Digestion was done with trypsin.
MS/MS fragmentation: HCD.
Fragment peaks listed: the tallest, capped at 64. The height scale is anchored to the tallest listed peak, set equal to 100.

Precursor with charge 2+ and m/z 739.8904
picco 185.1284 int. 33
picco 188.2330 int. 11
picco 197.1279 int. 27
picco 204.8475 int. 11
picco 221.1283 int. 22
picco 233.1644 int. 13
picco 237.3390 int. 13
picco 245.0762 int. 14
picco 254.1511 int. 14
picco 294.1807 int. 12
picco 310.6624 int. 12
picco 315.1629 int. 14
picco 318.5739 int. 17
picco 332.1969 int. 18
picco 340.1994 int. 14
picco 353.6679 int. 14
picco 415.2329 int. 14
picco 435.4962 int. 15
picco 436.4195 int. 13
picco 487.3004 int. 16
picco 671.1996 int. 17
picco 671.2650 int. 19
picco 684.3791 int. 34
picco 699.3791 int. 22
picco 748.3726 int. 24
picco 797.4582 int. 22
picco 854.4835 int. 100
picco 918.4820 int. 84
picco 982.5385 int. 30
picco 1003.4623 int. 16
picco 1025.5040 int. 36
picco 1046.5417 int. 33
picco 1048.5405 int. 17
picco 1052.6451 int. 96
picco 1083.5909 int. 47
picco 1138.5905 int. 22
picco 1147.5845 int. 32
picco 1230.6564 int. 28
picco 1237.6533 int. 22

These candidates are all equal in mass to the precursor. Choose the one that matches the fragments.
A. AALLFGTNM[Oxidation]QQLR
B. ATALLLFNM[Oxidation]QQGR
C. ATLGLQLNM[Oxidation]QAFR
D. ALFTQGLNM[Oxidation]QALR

D fits best.

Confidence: 99%
Labelled peaks: 185.1284 b2, 332.1969 b3, 415.2329 b4-H2O, 487.3004 y4, 684.3791 y6-CH4SO, 748.3726 y6, 797.4582 y7-CH4SO, 854.4835 y8-CH4SO, 918.4820 y8, 982.5385 y9-CH4SO, 1046.5417 y9, 1083.5909 y10-CH4SO, 1147.5845 y10, 1230.6564 y11-CH4SO